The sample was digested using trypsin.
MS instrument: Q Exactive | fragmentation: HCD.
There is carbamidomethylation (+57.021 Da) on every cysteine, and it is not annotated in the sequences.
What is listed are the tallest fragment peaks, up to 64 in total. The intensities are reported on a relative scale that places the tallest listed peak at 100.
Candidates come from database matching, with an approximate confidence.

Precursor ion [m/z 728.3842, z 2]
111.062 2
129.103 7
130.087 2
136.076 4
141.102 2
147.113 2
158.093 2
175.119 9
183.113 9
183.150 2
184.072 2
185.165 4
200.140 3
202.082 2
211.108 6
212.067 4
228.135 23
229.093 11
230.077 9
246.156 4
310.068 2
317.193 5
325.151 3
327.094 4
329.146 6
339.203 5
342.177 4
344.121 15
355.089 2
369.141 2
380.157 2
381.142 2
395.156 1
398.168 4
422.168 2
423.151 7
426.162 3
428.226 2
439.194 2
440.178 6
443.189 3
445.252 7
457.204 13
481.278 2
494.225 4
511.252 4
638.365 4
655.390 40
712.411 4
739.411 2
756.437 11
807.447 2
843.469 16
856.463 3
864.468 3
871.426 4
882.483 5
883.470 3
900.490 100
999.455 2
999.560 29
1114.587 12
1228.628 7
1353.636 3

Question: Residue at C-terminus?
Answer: R, arginine.

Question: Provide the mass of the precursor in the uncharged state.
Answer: With 1.00728 as the proton mass, (m/z − 1.00728) × 2 = 1454.754 Da.

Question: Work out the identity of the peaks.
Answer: 175.119 (y1), 246.156 (y2), 317.193 (y3), 445.252 (y4), 655.390 (y6), 756.437 (y7), 843.469 (y8), 900.490 (y9), 999.560 (y10), 1114.587 (y11), 1228.628 (y12), 228.135 (b2), 342.177 (b3), 457.204 (b4), 158.093 (y1-NH3), 428.226 (y4-NH3), 638.365 (y6-NH3), 739.411 (y7-NH3), 882.483 (y9-H2O), 883.470 (y9-NH3), 211.108 (b2-NH3), 325.151 (b3-NH3), 439.194 (b4-H2O), 440.178 (b4-NH3), 200.140 (a2), 202.082 (ND-CO internal), 229.093 (NN internal), 230.077 (ND internal), 329.146 (NDV internal), 339.203 (PIQ internal), 344.121 (NND internal), 443.189 (NNDV internal), 481.278 (PIQAA internal)

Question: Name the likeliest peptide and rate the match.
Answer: LNNDVGSTPIQAAR (confidence 0.99)

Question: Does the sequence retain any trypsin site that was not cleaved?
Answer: None present.

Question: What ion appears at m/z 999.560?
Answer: The m/z 999.560 peak is y10, meaning the last 10 residues (VGSTPIQAAR), charge 1+.

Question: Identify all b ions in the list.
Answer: b2, b3 and b4.

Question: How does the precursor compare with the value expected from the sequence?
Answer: The theoretical m/z is 728.3812, which gives an error of +4.2 ppm.